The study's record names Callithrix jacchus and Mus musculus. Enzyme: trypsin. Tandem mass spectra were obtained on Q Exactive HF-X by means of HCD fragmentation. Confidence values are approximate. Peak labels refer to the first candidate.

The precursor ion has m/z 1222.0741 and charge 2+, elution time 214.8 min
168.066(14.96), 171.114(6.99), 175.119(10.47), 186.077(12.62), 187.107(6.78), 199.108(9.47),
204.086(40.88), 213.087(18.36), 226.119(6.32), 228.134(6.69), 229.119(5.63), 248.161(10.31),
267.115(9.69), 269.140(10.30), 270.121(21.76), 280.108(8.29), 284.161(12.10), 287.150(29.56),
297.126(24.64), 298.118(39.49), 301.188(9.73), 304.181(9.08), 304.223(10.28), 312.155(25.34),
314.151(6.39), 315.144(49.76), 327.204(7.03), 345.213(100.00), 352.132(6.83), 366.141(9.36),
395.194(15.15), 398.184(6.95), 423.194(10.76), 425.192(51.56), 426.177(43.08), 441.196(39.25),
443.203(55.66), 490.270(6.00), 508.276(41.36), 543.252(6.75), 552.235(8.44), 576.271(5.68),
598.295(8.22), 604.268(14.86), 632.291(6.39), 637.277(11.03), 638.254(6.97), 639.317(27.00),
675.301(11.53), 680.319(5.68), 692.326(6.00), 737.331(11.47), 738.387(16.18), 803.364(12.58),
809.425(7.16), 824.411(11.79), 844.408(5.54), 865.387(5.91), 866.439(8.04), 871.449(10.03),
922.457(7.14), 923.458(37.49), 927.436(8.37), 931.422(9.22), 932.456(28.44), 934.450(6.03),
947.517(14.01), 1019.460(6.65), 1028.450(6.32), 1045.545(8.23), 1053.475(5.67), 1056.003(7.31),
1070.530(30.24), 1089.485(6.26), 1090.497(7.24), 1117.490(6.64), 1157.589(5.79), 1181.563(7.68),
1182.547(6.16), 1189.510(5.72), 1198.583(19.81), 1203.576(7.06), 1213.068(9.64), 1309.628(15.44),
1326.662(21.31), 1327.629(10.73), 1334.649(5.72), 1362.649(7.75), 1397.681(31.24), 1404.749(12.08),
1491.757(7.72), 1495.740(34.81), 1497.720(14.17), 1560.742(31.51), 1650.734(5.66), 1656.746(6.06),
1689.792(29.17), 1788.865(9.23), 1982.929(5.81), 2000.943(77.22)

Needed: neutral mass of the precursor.
2442.134 Da, the result of (m/z minus 1.00728) times 2.

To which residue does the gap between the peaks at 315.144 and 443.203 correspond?
Spacing 128.059 -> glutamine (Q), residue mass 128.059.

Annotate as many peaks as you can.
248.16: y2 +TK | 345.21: y3 +P | 508.28: y4 +Y | 639.32: y5 +M | 738.39: y6 +V | 809.43: y7 +A | 866.44: y8 +G | 923.46: y9 +G | 1070.53: y10 +F | 1198.58: y11 +Q | 1326.66: y12 +Q | 1397.68: y13 +A | 1560.74: y14 +Y | 1689.79: y15 +E | 1788.87: y16 +V | 2000.94: y18 +PD | 315.14: b2 +QW | 443.20: b3 +Q | 1117.49: b9 | 327.20: y3-H2O | 490.27: y4-H2O | 1181.56: y11-NH3 | 1309.63: y12-NH3 | 1982.93: y18-H2O | 1056.00: y19-H2O++ | 298.12: b2-NH3 | 425.19: b3-H2O | 426.18: b3-NH3 | 637.28: b5-H2O | 638.25: b5-NH3 | 737.33: b6-NH3 | 865.39: b7-H2O | 1028.45: b8-H2O | 287.15: a2 | 1213.07: precursor-H2O++ | 171.11: internal-AV | 199.11: internal-PT | 213.09: internal-PD | 226.12: internal-QP | 228.13: internal-GAV | 229.12: internal-VE | 312.16: internal-PDV | 441.20: internal-PDVE | 675.30: internal-PDVEYA

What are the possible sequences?
1. QWQPDVEYAQQFGGAVMYPTK | 0.99